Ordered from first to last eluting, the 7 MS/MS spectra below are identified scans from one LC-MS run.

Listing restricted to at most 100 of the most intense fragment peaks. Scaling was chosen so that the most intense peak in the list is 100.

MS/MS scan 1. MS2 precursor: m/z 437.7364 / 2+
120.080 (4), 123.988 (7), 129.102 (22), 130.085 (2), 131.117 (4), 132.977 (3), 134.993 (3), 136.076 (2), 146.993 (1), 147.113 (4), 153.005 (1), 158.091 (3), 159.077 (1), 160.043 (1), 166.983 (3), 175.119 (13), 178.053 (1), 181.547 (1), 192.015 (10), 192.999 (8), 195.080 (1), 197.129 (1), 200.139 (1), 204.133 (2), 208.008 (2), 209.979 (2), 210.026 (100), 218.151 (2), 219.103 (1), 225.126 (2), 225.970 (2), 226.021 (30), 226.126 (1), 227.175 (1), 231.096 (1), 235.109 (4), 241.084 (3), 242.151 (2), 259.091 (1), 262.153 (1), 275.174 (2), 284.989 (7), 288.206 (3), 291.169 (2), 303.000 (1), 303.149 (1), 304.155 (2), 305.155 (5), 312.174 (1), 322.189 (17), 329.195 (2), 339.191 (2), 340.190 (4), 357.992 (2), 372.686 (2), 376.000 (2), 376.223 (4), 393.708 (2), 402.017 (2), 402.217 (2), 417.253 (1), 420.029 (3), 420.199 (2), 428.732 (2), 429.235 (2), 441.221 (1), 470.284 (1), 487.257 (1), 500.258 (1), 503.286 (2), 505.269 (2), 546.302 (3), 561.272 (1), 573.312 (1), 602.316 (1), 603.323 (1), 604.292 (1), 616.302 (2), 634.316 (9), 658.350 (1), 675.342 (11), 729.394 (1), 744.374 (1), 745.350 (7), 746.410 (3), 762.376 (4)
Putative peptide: QLQESAAK (prob. 90%)
PTMs: none | Backbone bonds with an ion: 6 of 7 | From protein: HAUS augmin-like complex subunit 7 (HAUS7, Q99871) | Position in protein: 221-228 | Order taken from the database: S5-A6
Fragment annotation: 129.102 (y(1)-H2O), 130.085 (y(1)-NH3), 147.113 (y(1)), 200.139 (y(2)-H2O), 218.151 (y(2)), 225.126 (b(2)-NH3), 242.151 (b(2)), 376.223 (y(4)), 428.732 (prec-H2O²⁺), 487.257 (y(5)-H2O), 505.269 (y(5)), 616.302 (y(6)-NH3), 746.410 (y(7))

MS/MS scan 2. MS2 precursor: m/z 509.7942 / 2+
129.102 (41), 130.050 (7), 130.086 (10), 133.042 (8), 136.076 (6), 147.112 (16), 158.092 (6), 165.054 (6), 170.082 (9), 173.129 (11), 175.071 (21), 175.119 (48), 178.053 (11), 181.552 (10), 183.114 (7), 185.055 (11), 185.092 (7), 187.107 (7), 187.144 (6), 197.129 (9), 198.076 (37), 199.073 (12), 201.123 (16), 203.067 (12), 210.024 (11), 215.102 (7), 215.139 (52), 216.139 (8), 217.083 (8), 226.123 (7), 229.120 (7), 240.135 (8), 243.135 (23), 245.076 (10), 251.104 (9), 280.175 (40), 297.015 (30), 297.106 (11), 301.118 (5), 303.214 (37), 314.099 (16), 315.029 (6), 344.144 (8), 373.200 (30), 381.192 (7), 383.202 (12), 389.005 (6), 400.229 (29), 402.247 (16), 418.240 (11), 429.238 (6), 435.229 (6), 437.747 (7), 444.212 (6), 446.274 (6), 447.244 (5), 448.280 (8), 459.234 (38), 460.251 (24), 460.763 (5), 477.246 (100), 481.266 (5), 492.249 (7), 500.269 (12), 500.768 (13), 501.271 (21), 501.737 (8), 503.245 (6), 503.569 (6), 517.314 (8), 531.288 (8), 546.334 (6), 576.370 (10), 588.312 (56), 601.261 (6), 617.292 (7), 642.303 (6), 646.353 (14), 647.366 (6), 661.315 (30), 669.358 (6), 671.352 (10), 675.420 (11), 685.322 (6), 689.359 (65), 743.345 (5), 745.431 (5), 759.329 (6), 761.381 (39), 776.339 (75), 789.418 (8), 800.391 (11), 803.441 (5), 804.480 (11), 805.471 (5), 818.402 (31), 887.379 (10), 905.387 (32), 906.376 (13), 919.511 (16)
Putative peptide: VDEVKSTIK (prob. 90%)
PTMs: none | Backbone bonds with an ion: 6 of 8 | From protein: Large ribosomal subunit protein uL1 (RPL10A, P62906) | Position in protein: 148-156 | Order taken from the database: S6-I8
Fragment annotation: 129.102 (y(1)-H2O), 130.086 (y(1)-NH3), 147.112 (y(1)), 187.107 (a(2)), 215.102 (b(2)), 280.175 (y(5)-NH3²⁺), 344.144 (b(3)), 448.280 (y(4)), 576.370 (y(5)), 804.480 (y(7)), 919.511 (y(8))

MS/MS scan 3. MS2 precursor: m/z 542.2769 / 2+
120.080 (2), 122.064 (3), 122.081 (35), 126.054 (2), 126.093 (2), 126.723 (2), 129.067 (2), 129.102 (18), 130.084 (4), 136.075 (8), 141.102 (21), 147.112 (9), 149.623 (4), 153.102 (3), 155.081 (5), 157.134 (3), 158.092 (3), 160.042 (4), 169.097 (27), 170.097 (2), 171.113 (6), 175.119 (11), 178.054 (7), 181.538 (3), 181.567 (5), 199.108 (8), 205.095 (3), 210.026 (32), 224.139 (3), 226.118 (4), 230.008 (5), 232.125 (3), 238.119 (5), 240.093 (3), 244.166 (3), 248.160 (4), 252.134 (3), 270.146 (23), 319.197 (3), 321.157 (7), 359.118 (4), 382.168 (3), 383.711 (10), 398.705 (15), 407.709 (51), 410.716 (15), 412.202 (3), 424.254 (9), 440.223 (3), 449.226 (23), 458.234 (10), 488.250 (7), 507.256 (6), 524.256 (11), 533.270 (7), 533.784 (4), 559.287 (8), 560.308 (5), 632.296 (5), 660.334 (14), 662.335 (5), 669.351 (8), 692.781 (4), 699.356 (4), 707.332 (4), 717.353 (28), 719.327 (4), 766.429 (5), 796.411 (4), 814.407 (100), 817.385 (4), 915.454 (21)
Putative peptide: APTPGTASREP (prob. 99%)
PTMs: none | Backbone bonds with an ion: 6 of 10 | From protein: von Willebrand factor A domain-containing protein 1 (VWA1, Q6PCB0) | Position in protein: 435-445 | Order taken from the database: A1-P2, S8-P11
Fragment annotation: 141.102 (a(2)), 155.081 (internal-PG), 169.097 (b(2)), 171.113 (internal-PT-CO), 199.108 (internal-PT), 252.134 (b(3)-H2O), 270.146 (b(3)), 398.705 (y(8)-H2O²⁺), 407.709 (y(8)²⁺), 449.226 (y(9)-H2O²⁺), 458.234 (y(9)²⁺), 488.250 (y(4)), 507.256 (b(6)-H2O), 533.270 (prec-H2O²⁺), 559.287 (y(5)), 660.334 (y(6)), 717.353 (y(7)), 814.407 (y(8)), 915.454 (y(9))

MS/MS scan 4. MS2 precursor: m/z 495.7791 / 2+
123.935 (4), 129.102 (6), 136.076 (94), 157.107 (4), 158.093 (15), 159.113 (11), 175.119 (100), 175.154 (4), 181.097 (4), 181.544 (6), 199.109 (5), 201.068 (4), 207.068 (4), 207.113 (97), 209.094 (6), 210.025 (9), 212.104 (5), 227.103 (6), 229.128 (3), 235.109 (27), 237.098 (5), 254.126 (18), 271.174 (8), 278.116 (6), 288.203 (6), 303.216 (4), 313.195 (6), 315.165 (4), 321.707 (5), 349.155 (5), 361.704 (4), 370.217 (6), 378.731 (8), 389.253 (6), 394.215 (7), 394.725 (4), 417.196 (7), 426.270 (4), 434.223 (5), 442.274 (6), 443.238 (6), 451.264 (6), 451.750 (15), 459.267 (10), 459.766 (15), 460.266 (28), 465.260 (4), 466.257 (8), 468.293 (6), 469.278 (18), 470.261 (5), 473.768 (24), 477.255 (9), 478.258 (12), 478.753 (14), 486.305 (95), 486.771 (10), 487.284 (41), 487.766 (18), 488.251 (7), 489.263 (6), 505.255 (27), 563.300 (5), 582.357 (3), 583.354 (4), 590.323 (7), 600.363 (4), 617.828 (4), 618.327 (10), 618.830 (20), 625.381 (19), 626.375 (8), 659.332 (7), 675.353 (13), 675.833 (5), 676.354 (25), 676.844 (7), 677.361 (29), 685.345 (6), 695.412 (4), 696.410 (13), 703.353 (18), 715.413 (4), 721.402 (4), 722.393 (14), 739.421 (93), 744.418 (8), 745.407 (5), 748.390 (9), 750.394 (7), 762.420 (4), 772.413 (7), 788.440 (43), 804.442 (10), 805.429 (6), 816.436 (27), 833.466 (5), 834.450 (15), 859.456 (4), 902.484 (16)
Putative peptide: AYNRPTLR (prob. 99%)
PTMs: none | Backbone bonds with an ion: 7 of 7 | From protein: Coagulation factor V (F5, P12259) | Position in protein: 2048-2055 | Order taken from the database: none
Fragment annotation: 136.076 (Imm-Y), 157.107 (y(1)-H2O), 158.093 (y(1)-NH3), 175.119 (y(1)), 181.097 (internal-PT-H2O), 199.109 (internal-PT), 207.113 (a(2)), 235.109 (b(2)), 271.174 (y(2)-NH3), 278.116 (internal-YN), 288.203 (y(2)), 313.195 (y(5)-NH3²⁺), 321.707 (y(5)²⁺), 349.155 (b(3)), 370.217 (y(6)-NH3²⁺), 378.731 (y(6)²⁺), 389.253 (y(3)), 451.750 (y(7)-NH3²⁺), 460.266 (y(7)²⁺), 468.293 (y(4)-H2O), 469.278 (y(4)-NH3), 486.305 (y(4)), 486.771 (prec-H2O²⁺), 505.255 (b(4)), 625.381 (y(5)-NH3), 685.345 (b(6)-H2O), 703.353 (b(6)), 739.421 (y(6)-NH3), 788.440 (a(7)), 816.436 (b(7)), 902.484 (y(7)-NH3)

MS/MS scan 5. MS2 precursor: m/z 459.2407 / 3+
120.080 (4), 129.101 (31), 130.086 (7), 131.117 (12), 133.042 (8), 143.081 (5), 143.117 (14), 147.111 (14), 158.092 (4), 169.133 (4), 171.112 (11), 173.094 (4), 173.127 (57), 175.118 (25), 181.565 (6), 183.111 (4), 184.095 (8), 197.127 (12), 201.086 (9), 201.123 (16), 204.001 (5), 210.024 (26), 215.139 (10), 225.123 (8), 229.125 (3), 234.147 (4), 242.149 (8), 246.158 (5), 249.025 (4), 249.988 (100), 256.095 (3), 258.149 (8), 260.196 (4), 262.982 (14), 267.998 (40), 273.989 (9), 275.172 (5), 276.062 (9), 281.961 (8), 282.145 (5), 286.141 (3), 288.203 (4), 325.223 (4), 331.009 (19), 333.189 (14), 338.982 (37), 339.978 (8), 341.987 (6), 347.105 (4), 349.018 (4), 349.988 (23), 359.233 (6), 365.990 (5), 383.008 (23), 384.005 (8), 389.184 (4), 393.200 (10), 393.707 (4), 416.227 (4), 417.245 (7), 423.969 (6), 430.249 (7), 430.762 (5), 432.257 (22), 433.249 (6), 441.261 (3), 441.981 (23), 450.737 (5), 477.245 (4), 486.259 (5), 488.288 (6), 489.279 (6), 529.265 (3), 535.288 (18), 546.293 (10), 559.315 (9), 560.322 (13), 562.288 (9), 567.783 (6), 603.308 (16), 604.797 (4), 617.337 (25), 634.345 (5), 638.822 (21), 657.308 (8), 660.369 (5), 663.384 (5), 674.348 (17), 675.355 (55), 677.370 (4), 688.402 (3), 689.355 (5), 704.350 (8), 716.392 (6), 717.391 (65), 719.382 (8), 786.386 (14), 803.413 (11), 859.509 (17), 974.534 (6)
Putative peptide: VAAC(cam)DPVKPYQK (prob. 90%)
PTMs: carbamidomethylation on C4 | Backbone bonds with an ion: 9 of 11 | From protein: Polypeptide N-acetylgalactosaminyltransferase 5 (GALNT5, Q7Z7M9) | Position in protein: 920-931 | Order taken from the database: P6-V7, P9-Y10
Fragment annotation: 129.101 (y(1)-H2O), 130.086 (y(1)-NH3), 133.042 (Imm-C(cam)), 143.117 (a(2)), 147.111 (y(1)), 171.112 (b(2)), 242.149 (b(3)), 258.149 (y(2)-NH3), 275.172 (y(2)), 430.249 (y(7)²⁺), 535.288 (y(4)), 567.783 (y(9)²⁺), 603.308 (y(10)²⁺), 638.822 (y(11)²⁺), 663.384 (y(5)), 859.509 (y(7)), 974.534 (y(8))

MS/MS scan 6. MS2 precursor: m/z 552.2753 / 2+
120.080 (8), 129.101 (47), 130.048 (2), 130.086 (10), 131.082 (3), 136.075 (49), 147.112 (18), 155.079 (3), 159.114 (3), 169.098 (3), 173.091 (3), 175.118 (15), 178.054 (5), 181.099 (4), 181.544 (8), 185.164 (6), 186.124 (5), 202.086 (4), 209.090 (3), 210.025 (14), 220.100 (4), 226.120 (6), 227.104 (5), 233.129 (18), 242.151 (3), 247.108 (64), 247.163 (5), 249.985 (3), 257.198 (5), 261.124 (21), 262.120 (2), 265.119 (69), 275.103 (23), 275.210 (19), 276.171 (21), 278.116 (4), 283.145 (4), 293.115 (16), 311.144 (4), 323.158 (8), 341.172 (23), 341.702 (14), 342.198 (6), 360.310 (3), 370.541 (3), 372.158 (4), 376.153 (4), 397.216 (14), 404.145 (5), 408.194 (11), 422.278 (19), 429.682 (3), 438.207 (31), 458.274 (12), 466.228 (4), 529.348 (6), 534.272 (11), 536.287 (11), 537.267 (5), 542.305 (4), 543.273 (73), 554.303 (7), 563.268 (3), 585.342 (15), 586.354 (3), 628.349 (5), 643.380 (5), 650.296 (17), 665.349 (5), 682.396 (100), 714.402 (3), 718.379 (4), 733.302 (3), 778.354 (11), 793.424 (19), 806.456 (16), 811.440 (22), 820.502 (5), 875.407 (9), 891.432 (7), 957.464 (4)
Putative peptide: EYEPYFKK (prob. 99%)
PTMs: none | Backbone bonds with an ion: 6 of 7 | From protein: Coagulation factor V (F5, P12259) | Position in protein: 68-75 | Order taken from the database: E1-Y2
Fragment annotation: 120.080 (Imm-F), 129.101 (y(1)-H2O), 130.086 (y(1)-NH3), 136.075 (Imm-Y), 147.112 (y(1)), 227.104 (internal-EP), 233.129 (internal-PY-CO), 257.198 (y(2)-H2O), 261.124 (internal-PY), 265.119 (a(2)), 275.103 (b(2)-H2O), 275.210 (y(2)), 276.171 (internal-FK), 293.115 (b(2)), 341.702 (y(5)²⁺), 397.216 (y(6)-H2O²⁺), 404.145 (b(3)-H2O), 408.194 (internal-PYF), 422.278 (y(3)), 536.287 (internal-PYFK), 543.273 (prec-H2O²⁺), 585.342 (y(4)), 682.396 (y(5)), 793.424 (y(6)-H2O), 811.440 (y(6))

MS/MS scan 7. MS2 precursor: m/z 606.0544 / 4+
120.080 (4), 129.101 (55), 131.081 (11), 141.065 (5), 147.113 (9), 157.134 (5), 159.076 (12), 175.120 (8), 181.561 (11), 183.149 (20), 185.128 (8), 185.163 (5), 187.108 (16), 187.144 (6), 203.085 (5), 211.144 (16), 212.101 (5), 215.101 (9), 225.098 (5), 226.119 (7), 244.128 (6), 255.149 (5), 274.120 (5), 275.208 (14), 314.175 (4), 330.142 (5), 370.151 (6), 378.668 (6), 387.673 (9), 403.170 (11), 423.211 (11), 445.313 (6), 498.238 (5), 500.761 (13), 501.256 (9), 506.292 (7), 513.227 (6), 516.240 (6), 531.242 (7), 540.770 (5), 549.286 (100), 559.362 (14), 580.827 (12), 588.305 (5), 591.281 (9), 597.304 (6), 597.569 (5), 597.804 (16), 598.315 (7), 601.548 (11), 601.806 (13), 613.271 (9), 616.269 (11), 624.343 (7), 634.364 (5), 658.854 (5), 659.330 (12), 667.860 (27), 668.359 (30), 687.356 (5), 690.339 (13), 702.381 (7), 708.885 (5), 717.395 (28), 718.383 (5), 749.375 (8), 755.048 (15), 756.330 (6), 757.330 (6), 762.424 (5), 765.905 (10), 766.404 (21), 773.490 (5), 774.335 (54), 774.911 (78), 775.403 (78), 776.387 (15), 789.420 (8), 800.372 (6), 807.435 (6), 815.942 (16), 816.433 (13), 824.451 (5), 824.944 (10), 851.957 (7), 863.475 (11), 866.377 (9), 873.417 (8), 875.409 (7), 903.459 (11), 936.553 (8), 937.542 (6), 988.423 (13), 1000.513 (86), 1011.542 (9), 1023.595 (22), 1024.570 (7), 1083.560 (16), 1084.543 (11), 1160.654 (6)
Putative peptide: GTDKEQDVDVSSHSYTINGLKK (prob. 99%)
PTMs: none | Backbone bonds with an ion: 16 of 21 | From protein: Neogenin (NEO1, Q92859) | Position in protein: 580-601 | Order taken from the database: G1-T2, D3-E5, T16-I17, G19-L20
Fragment annotation: 129.101 (y(1)-H2O), 131.081 (a(2)), 141.065 (b(2)-H2O), 147.113 (y(1)), 159.076 (b(2)), 275.208 (y(2)), 314.175 (internal-VDV), 378.668 (b(7)-H2O²⁺), 387.673 (b(7)²⁺), 445.313 (y(4)), 513.227 (b(5)-H2O), 531.242 (b(5)), 559.362 (y(5)), 580.827 (y(10)²⁺), 588.305 (y(16)³⁺), 601.548 (prec-H2O⁴⁺), 601.806 (prec-NH3⁴⁺), 624.343 (y(11)²⁺), 658.854 (y(12)-H2O²⁺), 667.860 (y(12)²⁺), 668.359 (y(12)²⁺ isotope), 708.885 (y(13)-NH3²⁺), 717.395 (y(13)²⁺), 755.048 (y(20)³⁺), 756.330 (b(7)-H2O), 765.905 (y(14)-H2O²⁺), 766.404 (y(14)-NH3²⁺), 773.490 (y(7)), 774.335 (b(7)), 774.911 (y(14)²⁺), 824.451 (y(15)²⁺), 866.377 (b(16)-H2O²⁺), 936.553 (y(8)), 988.423 (b(9)), 1023.595 (y(9)), 1160.654 (y(10))

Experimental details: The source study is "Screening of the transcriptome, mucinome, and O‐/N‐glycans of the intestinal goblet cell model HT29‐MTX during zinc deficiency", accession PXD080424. The biological source of the sample is Homo sapiens. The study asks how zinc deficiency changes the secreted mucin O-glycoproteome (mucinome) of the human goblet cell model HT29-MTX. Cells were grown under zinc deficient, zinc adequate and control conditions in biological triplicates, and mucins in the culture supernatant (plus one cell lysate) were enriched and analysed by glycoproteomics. The digest was prepared with trypsin. For these measurements the instrument was Orbitrap Eclipse and fragmentation was done by HCD.